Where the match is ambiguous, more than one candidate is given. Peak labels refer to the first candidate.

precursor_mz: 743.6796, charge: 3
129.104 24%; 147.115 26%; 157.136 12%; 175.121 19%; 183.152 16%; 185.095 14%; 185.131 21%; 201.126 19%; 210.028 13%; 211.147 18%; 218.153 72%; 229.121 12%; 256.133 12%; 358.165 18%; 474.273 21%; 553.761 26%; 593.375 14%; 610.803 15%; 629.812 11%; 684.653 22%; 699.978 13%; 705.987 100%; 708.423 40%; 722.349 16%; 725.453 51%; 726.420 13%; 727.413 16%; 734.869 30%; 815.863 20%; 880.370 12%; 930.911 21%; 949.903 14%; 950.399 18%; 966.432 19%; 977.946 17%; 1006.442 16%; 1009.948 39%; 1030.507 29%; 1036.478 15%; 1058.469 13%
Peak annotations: y1 +K (147.115); y2 +A (218.153); y15²⁺ (815.863); y17²⁺ +TE (930.911); y18²⁺ +A (966.432); y19²⁺ +S (1009.948); y20²⁺ +P (1058.469); y20³⁺ (705.987); b2 +IP (211.147); b19²⁺ (1006.442); y1-H2O (129.104); y2-NH3 (201.126); a2 (183.152); internal-PSA (256.133)
Match: IPSATEAGM[Dioxidation]TAAEDTRDFDAK - 0.35; alternatively something else - 0.65
Measured neutral mass: 2228.017 Da

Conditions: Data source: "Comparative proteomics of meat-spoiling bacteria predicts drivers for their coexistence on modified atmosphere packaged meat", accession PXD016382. The sample: material: bacterial cells; medium: meat simulation medium; time: exponential growth phase. The proteins were cleaved with trypsin. The peptide ions were fragmented by HCD; the mass spectrometer was Q Exactive HF-X.